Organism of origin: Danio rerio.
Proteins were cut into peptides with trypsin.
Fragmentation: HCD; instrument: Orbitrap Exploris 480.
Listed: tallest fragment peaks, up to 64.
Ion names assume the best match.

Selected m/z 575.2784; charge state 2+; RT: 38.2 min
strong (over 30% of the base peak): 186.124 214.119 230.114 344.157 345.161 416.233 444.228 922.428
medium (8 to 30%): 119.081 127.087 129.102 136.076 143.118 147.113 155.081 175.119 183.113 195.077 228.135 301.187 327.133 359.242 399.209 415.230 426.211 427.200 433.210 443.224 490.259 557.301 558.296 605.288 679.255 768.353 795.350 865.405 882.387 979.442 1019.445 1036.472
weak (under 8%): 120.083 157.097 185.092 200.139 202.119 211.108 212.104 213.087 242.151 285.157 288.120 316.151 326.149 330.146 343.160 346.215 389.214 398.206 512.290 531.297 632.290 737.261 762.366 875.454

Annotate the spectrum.
ion	m/z
imm Y	136.08
y1	175.12
a2	200.14
b2-NH3	211.11
b2	228.14
b3	285.16
internal-DTV	316.15
y3	389.21
y7++	433.21
y4	490.26
y5	605.29
y6	768.35
y7	865.41
y8	922.43
y9-NH3	1019.45
y9	1036.47

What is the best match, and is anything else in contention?
LNGPYDTVDR
ID confidence: very likely